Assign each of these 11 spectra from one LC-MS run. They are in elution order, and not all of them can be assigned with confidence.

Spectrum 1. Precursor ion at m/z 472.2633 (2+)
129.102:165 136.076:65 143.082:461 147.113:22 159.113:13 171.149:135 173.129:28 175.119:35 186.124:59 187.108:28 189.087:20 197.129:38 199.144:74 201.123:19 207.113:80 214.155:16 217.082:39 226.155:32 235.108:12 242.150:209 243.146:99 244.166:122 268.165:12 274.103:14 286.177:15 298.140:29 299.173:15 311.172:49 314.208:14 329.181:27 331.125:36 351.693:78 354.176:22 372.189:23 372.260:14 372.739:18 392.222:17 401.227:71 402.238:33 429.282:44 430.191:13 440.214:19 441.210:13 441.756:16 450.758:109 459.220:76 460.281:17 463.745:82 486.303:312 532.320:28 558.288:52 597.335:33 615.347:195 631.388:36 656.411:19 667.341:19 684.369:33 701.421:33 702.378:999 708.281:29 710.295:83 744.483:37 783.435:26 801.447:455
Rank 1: [Carbamyl]-VVSEGGKPK
Probability: 75%
Ions assigned: y1 147.11; y2 244.17; y3 372.26; y4 429.28; y5 486.30; y6 615.35; y7 702.38; y7 2+ 351.69; y8 801.45; y8 2+ 401.23; b1 143.08; b2 242.15; b3 329.18; y1-H2O 129.10; y2-H2O 226.16; y6-H2O 597.34; y6-H2O 2+ 299.17; y7-H2O 684.37; y8-H2O 783.44; y8-H2O 2+ 392.22; b3-H2O 311.17; b4-H2O 440.21; a2 214.16; int(VS-CO) 159.11; int(GK) 186.12; int(VS) 187.11; int(SE-CO) 189.09; int(SE) 217.08; int(GGK) 243.15; int(SEG) 274.10; int(SEGG) 331.13; int(EGGK) 372.19

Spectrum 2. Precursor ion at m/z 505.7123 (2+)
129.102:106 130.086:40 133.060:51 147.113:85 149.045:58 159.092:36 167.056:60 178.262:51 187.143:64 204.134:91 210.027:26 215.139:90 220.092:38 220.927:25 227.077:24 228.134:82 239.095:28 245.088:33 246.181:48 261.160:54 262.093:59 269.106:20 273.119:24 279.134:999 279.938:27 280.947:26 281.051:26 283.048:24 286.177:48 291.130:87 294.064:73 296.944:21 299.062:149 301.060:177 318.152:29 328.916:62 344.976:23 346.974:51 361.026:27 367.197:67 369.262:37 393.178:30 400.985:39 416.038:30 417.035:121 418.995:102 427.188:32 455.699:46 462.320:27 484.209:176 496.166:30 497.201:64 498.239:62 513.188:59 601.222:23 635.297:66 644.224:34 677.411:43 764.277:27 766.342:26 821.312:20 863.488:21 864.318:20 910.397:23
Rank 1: [Carbamyl]-GGSMHMYGK
Probability: 85%
Share of listed intensity explained: 21%
Bonds covered: 8 of 8
Source protein: Pyruvate dehydrogenase E1 component subunit alpha, testis-specific form, mitochondrial (Pdha2, P35487)
Location: 151-159
Organism: Mus musculus
Ions assigned: y1 147.11; y2 204.13; y3 367.20; y4 498.24; y5 635.30; y5 2+ 318.15; y6 766.34; y7 2+ 427.19; y8 910.40; y8 2+ 455.70; b3 245.09; b5 513.19; b6 644.22; b8 864.32; y1-H2O 129.10; y1-NH3 130.09; b3-H2O 227.08; precursor-NH3 2+ 497.20

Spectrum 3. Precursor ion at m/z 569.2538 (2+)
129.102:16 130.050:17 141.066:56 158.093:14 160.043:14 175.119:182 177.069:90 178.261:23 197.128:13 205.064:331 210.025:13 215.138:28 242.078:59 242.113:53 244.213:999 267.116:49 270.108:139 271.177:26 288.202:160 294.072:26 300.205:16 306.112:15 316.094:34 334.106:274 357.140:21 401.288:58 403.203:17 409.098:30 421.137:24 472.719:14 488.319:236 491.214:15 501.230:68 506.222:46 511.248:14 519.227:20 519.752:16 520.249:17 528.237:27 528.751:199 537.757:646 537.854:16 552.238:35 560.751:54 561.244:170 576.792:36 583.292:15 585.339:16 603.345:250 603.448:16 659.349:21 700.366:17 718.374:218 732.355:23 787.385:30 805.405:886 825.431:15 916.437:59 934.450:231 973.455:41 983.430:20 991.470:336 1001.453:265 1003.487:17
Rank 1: none found

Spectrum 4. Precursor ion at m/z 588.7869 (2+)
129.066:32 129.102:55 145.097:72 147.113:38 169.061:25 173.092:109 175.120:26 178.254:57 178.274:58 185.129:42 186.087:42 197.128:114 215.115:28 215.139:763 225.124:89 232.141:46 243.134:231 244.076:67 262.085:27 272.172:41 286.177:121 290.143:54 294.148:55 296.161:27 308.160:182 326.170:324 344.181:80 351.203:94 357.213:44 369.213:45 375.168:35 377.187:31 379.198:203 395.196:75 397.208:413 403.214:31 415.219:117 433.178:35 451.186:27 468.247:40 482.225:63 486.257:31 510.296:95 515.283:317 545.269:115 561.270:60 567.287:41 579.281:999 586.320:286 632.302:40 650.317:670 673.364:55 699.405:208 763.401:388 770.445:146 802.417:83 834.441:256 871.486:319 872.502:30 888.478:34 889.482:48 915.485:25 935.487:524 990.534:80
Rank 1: [Carbamyl]-SMLEKPTDGR
Probability: 35%
Ions assigned: y1 175.12; y2 232.14; y5 545.27; y6 673.36; y7 802.42; y8 915.49; b2 262.09; b3 375.17; b5 632.30; y2-NH3 215.12; b2-H2O 244.08

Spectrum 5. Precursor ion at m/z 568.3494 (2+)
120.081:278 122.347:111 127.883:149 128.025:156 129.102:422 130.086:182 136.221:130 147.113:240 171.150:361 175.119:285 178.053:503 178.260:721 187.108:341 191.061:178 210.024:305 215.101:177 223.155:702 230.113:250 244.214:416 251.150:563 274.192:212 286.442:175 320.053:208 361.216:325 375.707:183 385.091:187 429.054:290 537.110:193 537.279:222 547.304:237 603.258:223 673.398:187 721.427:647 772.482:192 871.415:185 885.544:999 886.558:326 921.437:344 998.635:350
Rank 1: HILVSQGLIR
Probability: 85%
Share of listed intensity explained: 25%
Bonds covered: 4 of 9
Ions assigned: y1 175.12; y6 673.40; y8 885.54; y9 998.64; b2 251.15; a2 223.16

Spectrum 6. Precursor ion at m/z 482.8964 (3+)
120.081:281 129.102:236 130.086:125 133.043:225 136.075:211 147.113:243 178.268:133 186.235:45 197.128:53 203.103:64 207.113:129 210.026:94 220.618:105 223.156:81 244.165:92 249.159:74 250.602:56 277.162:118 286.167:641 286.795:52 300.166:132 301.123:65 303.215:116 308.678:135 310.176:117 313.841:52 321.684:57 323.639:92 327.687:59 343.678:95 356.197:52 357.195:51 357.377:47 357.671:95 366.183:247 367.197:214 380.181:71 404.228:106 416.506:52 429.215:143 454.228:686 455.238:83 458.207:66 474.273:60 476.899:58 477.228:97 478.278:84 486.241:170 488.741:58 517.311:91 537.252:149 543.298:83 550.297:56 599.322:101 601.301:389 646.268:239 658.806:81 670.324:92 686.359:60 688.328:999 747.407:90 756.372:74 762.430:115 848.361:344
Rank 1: M[Oxidation]KVE[Dehydrated]LC[Carbamidomethyl]SFSGYK
Probability: 85%
Share of listed intensity explained: 52%
Bonds covered: 8 of 11
Source protein: Large ribosomal subunit protein eL24 (Rpl24, Q8BP67)
Location: 1-12
Organism: Mus musculus
Ions assigned: y1 147.11; y2 310.18; y3 367.20; y4 454.23; y5 601.30; y6 688.33; y7 848.36; b4 486.24; b5 599.32; b5 2+ 300.17; b6 2+ 380.18; y1-H2O 129.10; y1-NH3 130.09; y6-H2O 670.32; b3-H2O 357.20; precursor-H2O 3+ 476.90; precursor-NH3 3+ 477.23; imm(F) 120.08; imm(C(cam)) 133.04; imm(Y) 136.08

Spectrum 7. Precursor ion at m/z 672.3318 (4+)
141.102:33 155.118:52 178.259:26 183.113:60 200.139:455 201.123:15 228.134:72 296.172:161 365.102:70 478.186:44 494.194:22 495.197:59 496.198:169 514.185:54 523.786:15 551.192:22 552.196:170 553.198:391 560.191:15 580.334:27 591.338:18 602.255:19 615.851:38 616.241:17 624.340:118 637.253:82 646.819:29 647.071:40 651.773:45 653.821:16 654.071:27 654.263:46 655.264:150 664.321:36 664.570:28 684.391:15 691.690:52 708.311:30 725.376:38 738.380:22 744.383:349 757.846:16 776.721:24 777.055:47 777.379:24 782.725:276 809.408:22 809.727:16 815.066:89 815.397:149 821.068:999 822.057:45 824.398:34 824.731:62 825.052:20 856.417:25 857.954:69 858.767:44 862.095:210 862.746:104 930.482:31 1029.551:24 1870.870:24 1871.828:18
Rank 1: no peptide assigned

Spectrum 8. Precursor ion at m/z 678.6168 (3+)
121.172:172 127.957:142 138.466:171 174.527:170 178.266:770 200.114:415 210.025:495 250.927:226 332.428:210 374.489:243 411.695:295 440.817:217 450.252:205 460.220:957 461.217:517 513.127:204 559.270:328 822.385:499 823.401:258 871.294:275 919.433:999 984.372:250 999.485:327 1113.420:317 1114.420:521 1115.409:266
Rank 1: VKKMSDDDEDDEEEYGK picked at isotope +2
Probability: 35%
Ions assigned: y8 984.37; y9 1113.42; b8 919.43; b8 2+ 460.22; y9 13C 1114.42

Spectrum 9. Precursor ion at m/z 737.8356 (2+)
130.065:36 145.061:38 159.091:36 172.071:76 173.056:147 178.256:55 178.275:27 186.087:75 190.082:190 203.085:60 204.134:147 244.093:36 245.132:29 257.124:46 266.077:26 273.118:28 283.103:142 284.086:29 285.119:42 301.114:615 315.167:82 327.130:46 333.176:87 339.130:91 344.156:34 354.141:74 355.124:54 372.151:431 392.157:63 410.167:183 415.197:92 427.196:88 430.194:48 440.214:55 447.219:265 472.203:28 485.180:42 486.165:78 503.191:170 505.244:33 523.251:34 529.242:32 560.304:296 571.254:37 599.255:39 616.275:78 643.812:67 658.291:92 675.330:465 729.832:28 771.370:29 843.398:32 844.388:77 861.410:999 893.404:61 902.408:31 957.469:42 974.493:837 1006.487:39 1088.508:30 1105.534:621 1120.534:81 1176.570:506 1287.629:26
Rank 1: not identified

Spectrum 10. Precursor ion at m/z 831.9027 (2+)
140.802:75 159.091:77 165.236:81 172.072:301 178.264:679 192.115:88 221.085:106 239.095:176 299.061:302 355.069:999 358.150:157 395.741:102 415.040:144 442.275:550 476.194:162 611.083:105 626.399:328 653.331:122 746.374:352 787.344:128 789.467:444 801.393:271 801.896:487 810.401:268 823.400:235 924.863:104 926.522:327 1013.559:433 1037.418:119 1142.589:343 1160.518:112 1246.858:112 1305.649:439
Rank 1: [Carbamyl]-QWYESHYALPLGR
Probability: 85%
Share of listed intensity explained: 48%
Bonds covered: 8 of 12
Source protein: Small ribosomal subunit protein eS8 (Rps8, P62242)
Location: 111-123
Organism: Mus musculus
Ions assigned: y4 442.28; y6 626.40; y7 789.47; y8 926.52; y9 1013.56; y10 1142.59; y11 1305.65; y11 2+ 653.33; y12 2+ 746.37; b1 172.07; b2 358.15; b7 1037.42; precursor-NH3 2+ 823.40; imm(W) 159.09

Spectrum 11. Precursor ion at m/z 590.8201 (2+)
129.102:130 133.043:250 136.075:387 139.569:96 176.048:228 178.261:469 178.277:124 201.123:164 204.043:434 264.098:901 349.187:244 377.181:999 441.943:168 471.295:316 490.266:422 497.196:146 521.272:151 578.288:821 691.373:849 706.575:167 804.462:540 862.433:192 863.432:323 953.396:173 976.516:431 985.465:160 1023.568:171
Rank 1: [Carbamyl]-GYLLIGSATSR
Probability: 90%
Share of listed intensity explained: 56%
Bonds covered: 5 of 10
Source protein: Zona pellucida sperm-binding protein 3 receptor (Zp3r, Q60736)
Location: 126-136
Organism: Mus musculus
Ions assigned: y5 521.27; y6 578.29; y7 691.37; y8 804.46; b2 264.10; b3 377.18; b4 490.27; a3 349.19; imm(Y) 136.08

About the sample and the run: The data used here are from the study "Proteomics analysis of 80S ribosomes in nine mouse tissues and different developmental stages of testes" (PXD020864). The analysed material came from Mus musculus. Conditions of this sample: material: testis; time: adult; extract: 80S ribosome (monosome) proteins. Digestion was done with trypsin. The spectra come from Orbitrap Fusion Lumos, and fragmentation was by HCD.